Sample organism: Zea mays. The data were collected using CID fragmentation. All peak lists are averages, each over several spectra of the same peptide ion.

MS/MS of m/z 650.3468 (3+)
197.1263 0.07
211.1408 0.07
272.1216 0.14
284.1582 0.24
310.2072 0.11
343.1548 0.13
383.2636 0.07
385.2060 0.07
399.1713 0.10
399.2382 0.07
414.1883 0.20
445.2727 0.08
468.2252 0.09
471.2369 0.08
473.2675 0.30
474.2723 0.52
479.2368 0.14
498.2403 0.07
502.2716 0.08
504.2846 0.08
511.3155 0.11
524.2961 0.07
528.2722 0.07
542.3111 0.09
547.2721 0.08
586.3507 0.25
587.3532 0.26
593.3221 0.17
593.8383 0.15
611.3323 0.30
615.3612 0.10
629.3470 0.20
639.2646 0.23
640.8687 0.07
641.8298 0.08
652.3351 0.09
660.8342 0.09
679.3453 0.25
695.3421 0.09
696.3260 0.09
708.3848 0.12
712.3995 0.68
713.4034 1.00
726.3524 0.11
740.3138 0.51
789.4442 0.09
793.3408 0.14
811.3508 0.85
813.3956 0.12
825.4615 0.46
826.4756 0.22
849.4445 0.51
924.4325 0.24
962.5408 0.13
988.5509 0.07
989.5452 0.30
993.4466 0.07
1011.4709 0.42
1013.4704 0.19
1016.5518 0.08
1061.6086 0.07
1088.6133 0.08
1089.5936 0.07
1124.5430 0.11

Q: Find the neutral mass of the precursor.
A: Using (m/z − 1.00728) × 3, the mass is 1948.019 Da.

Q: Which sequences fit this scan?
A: VLDLTSPVISLATC[Carbamidomethyl]ASSSK, probability 0.99

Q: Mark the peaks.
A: y(8)+ at 811.35, y(7)+ at 740.31, b(8)+ at 825.46, y(10)+ at 1011.47, b(6)-H2O+ at 611.33, internal-SPV at 284.16, y(9)+ at 924.43, y(6)+ at 639.26, b(8)+ iso1 at 826.48, b(6)+ at 629.35, y(5)+ at 479.24, y(8)-H2O+ at 793.34, b(7)-H2O+ at 708.38, internal-PVI at 310.21, y(11)+ at 1124.54, y(14)-H2O++ at 695.34, y(13)++ at 660.83, b(5)+ at 542.31, b(5)-H2O+ at 524.30, internal-TSPV at 385.21, y(10)-H2O+ at 993.45

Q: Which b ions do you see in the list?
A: b5, b6 and b8.

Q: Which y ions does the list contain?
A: y5, y6, y7, y8, y9, y10, y11 and y13.

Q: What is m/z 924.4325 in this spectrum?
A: m/z 924.4325 is labelled y(9)+, which refers to the last 9 residues (LATCASSSK), charge 1+.